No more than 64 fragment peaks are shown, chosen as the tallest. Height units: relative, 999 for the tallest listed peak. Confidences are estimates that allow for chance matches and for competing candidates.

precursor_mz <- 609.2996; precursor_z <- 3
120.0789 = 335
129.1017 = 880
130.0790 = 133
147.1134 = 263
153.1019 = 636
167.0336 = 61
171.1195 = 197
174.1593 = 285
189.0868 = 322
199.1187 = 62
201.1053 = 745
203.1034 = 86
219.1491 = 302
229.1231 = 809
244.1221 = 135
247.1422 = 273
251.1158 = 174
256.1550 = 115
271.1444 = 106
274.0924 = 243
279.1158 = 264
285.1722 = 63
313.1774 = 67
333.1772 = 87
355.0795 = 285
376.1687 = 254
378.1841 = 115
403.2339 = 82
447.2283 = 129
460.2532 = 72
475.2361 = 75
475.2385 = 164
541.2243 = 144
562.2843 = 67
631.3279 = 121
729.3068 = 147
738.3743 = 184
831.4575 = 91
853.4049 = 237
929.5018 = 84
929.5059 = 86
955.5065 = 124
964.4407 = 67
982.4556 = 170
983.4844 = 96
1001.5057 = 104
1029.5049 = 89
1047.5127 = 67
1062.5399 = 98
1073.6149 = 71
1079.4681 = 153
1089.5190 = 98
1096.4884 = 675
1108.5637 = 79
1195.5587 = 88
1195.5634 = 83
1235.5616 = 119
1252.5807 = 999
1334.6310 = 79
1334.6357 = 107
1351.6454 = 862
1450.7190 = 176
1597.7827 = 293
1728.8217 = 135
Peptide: PMFVVGVNEDKYNGEK (prob. 0.99)
Modified residues: none | Calculated mass: 1824.8716 Da | Peptide ends: one end was not made by the enzyme
Assignments:
120.0789 = 335 "F immonium"
129.1017 = 880 "y1-H2O"
130.0790 = 133 "?"
147.1134 = 263 "y1"
153.1019 = 636 "?"
167.0336 = 61 "?"
171.1195 = 197 "?"
174.1593 = 285 "?"
189.0868 = 322 "?"
199.1187 = 62 "?"
201.1053 = 745 "a2"
203.1034 = 86 "?"
219.1491 = 302 "internal FV-CO"
229.1231 = 809 "?"
244.1221 = 135 "?"
247.1422 = 273 "internal FV"
251.1158 = 174 "?"
256.1550 = 115 "?"
271.1444 = 106 "?"
274.0924 = 243 "?"
279.1158 = 264 "internal MF"
285.1722 = 63 "?"
313.1774 = 67 "?"
333.1772 = 87 "y3"
355.0795 = 285 "?"
376.1687 = 254 "b3"
378.1841 = 115 "internal MFV"
403.2339 = 82 "internal FVVG"
447.2283 = 129 "?"
460.2532 = 72 "?"
475.2361 = 75 "?"
475.2385 = 164 "b4"
541.2243 = 144 "?"
562.2843 = 67 "?"
631.3279 = 121 "b6"
729.3068 = 147 "?"
738.3743 = 184 "y6"
831.4575 = 91 "?"
853.4049 = 237 "y7"
929.5018 = 84 "?"
929.5059 = 86 "?"
955.5065 = 124 "?"
964.4407 = 67 "y8-H2O"
982.4556 = 170 "y8"
983.4844 = 96 "?"
1001.5057 = 104 "?"
1029.5049 = 89 "?"
1047.5127 = 67 "?"
1062.5399 = 98 "?"
1073.6149 = 71 "?"
1079.4681 = 153 "y9-NH3"
1089.5190 = 98 "?"
1096.4884 = 675 "y9"
1108.5637 = 79 "?"
1195.5587 = 88 "y10"
1195.5634 = 83 "?"
1235.5616 = 119 "y11-NH3"
1252.5807 = 999 "y11"
1334.6310 = 79 "y12-NH3"
1334.6357 = 107 "?"
1351.6454 = 862 "y12"
1450.7190 = 176 "y13"
1597.7827 = 293 "y14"
1728.8217 = 135 "y15"

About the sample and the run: The proteins had been digested by trypsin.